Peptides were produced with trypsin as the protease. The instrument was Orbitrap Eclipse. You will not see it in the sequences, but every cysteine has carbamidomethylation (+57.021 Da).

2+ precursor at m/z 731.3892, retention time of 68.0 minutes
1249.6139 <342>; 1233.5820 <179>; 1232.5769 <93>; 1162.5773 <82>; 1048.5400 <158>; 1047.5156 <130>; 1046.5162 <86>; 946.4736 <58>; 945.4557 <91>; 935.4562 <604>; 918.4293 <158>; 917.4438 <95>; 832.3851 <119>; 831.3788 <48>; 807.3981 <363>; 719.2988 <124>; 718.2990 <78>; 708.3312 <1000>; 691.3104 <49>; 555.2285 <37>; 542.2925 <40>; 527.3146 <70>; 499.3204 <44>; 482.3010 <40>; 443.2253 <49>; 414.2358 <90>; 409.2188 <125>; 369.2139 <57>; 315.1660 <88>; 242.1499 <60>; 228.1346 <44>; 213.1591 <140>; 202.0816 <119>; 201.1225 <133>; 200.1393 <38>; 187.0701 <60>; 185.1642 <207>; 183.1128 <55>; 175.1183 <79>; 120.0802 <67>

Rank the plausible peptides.
LVSNIQVPSDFSR
Assignment confidence: 0.99

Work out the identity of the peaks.
y1 175.12, y3 409.22, y6 708.33, y7 807.40, y8 935.46, y9 1048.54, y10 1162.58, y11 1249.61, b2 213.16, b4 414.24, b5 527.31, y8-H2O 917.44, y8-NH3 918.43, y11-NH3 1232.58, a2 185.16, a5 499.32, internal-NI-CO 200.14, internal-SN 202.08, internal-NI 228.13, internal-IQ 242.15, internal-SNI 315.17, internal-SNIQ 443.23, imm F 120.08

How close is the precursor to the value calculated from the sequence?
The calculated m/z is 731.3884, so the error is +1.0 ppm.

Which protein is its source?
Cysteine repeat modular protein B (TGRH88_015880, A0A7J6KC99), residues 757 to 769.

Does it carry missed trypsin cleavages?
No site was missed.